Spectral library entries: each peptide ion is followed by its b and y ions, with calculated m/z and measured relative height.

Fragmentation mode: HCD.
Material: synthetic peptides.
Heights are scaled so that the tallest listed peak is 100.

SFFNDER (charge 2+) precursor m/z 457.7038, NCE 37
175.1190 | 30% y1
235.1077 | 11% b2
304.1616 | 100% y2
419.1885 | 9% y3
533.2314 | 26% y4
680.2998 | 71% y5
827.3682 | 2% y6

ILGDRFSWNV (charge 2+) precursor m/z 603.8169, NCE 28
118.0863 | 4% y1
227.1754 | 25% b2
232.1292 | 16% y2
284.1969 | 1% b3
395.2163 | 1% b7^2
399.2238 | 1% b4
418.2085 | 2% y3
488.2560 | 2% b8^2
505.2405 | 1% y4
545.2775 | 6% b9^2
547.2749 | 2% y9^2
555.3250 | 3% b5
702.3933 | 4% b6
789.4254 | 13% b7
808.4100 | 3% y6
923.4370 | 3% y7
975.5047 | 37% b8
980.4584 | 100% y8
1089.5476 | 16% b9
1093.5425 | 27% y9

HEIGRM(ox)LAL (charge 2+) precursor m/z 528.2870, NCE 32
132.1019 | 10% y1
203.1390 | 7% y2
267.1088 | 100% b2
297.1613 | 2% b5^2
370.6790 | 13% b6^2
380.1928 | 10% b3
427.2211 | 25% b7^2
462.7396 | 37% b8^2
593.3154 | 2% b5
676.3810 | 21% y6
789.4651 | 71% y7
918.5077 | 51% y8
924.4720 | 2% b8

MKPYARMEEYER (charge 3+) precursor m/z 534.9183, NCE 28
175.1190 | 1% y1
260.1427 | 4% b2
467.2249 | 1% y3
504.2437 | 1% b8^2
542.2480 | 1% y8^2
596.2675 | 1% y4
623.7797 | 2% y9^2
672.3061 | 100% y10^2
714.8179 | 1% b11^2
725.3101 | 1% y5
736.3536 | 2% y11^2
856.3505 | 1% y6

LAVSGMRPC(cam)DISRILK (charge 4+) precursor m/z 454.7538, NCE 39
147.1128 | 32% y1
185.1284 | 28% b2
187.1441 | 2% y3^2
260.1969 | 12% y2
284.1969 | 2% b3
365.2527 | 3% y6^2
511.6060 | 3% y13^3
551.3079 | 7% y9^2
616.4141 | 15% y5
629.3585 | 4% y10^2
723.3894 | 32% y12^2
729.4981 | 18% y6
766.9055 | 100% y13^2
844.5251 | 5% y7
1004.5557 | 6% y8
1101.6085 | 18% y9

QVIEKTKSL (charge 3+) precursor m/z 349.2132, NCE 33
132.1019 | 87% y1
219.1339 | 64% y2
228.1343 | 11% b2
288.6894 | 14% y5^2
347.2289 | 72% y3
353.2107 | 27% y6^2
409.7527 | 26% y7^2
414.2529 | 7% b7^2
448.2766 | 86% y4
457.7689 | 19% b8^2
576.3715 | 87% y5
705.4141 | 100% y6
818.4982 | 7% y7

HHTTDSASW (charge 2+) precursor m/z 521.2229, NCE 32
205.0972 | 100% y1
239.1139 | 8% b4^2
275.1251 | 68% b2
292.1292 | 78% y2
296.6273 | 5% b5^2
340.1433 | 14% b6^2
363.1663 | 1% y3
375.6619 | 4% b7^2
376.1728 | 11% b3
419.1779 | 4% b8^2
477.2205 | 4% b4
592.2474 | 20% b5
679.2794 | 20% b6
750.3165 | 34% b7
837.3486 | 32% b8

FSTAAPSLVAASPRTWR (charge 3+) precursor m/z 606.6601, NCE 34
175.1190 | 7% y1
235.1077 | 6% b2
336.1554 | 1% b3
358.2036 | 1% y5^2
361.1983 | 1% y2
401.7196 | 1% y6^2
407.1925 | 1% b4
437.2381 | 1% y7^2
462.2459 | 1% y3
472.7567 | 3% y8^2
478.2296 | 1% b5
522.2909 | 6% y9^2
578.8329 | 5% y10^2
618.3470 | 1% y4
622.3489 | 11% y11^2
670.8753 | 100% y12^2
706.3939 | 30% y13^2
715.3998 | 1% y5
741.9124 | 21% y14^2
792.4363 | 21% y15^2
802.4318 | 1% y6
835.9523 | 12% y16^2
873.4689 | 2% y7
874.4669 | 1% b9
944.5061 | 3% y8
945.5040 | 2% b10
1043.5745 | 2% y9
1243.6906 | 1% y11
1340.7433 | 1% y12

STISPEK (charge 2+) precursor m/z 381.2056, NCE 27
147.1128 | 13% y1
189.0870 | 43% b2
276.1554 | 6% y2
287.1658 | 4% y5^2
302.1711 | 2% b3
337.6896 | 3% y6^2
373.2082 | 87% y3
389.2031 | 2% b4
460.2402 | 99% y4
486.2558 | 1% b5
573.3243 | 100% y5
674.3719 | 12% y6

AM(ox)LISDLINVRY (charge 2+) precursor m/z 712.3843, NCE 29
182.0812 | 1% y1
219.0798 | 100% b2
332.1638 | 96% b3
338.1823 | 14% y2
437.2507 | 6% y3
445.2479 | 13% b4
490.2640 | 1% y8^2
532.2800 | 2% b5
546.8060 | 1% y9^2
551.2936 | 19% y4
603.3481 | 1% y10^2
621.8474 | 1% b11^2
647.3069 | 3% b6
664.3777 | 13% y5
676.8658 | 1% y11^2
760.3909 | 3% b7
777.4617 | 14% y6
873.4750 | 1% b8
892.4887 | 13% y7
979.5208 | 66% y8
987.5179 | 1% b9
1086.5863 | 1% b10
1092.6047 | 28% y9
1205.6888 | 30% y10